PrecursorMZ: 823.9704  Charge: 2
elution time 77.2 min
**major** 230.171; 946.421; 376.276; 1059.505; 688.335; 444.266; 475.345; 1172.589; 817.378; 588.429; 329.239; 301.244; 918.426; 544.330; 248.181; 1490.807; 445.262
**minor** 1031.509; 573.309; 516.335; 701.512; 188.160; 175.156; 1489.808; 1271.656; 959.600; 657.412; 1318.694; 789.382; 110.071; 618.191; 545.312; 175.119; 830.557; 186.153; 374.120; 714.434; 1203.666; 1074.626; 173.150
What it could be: {"[TMT6plex]-VDEDEEIIVK[TMT6plex]": "99%"}
PTMs: a TMT 6/10/11-plex tag on the N-terminus and a TMT 6/10/11-plex tag on K10
Chemical formula: C67[13C]8H125N13[15N]2O25
Error: +5.0 ppm
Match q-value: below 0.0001
Species: Homo sapiens
Residues the ladder does not order: none
Ions assigned: 230.171 [intact tag], 301.244 [a1], 329.239 [b1], 374.120 [internal-EDE], 376.276 [y1], 444.266 [b2], 475.345 [y2], 545.312 [a3], 573.309 [b3], 588.429 [y3], 688.335 [b4], 701.512 [y4], 789.382 [a5], 817.378 [b5], 830.557 [y5], 918.426 [a6], 946.421 [b6], 959.600 [y6], 1031.509 [a7], 1059.505 [b7], 1074.626 [y7], 1172.589 [b8], 1203.666 [y8], 1271.656 [b9], 1318.694 [y9]

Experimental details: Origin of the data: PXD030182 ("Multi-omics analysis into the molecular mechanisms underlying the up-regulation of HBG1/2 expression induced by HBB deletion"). Source organism: Homo sapiens. The study asks how homozygous knockout of HBB in the human erythroid progenitor cell line HUDEP2 leads to up-regulation of HBG1/2 (fetal globin). Wild-type and HBB-knockout cells (three biological replicates each) were compared by ATAC-seq, RNA-seq, TMT-labelled proteomics and TiO2-enriched phosphoproteomics. Recorded for this sample: strain: HUDEP2; material: cells; mixed conditions: wild type and HBB knockout. The digestion used trypsin. The measurements used LTQ Orbitrap as the mass spectrometer and HCD for fragmentation.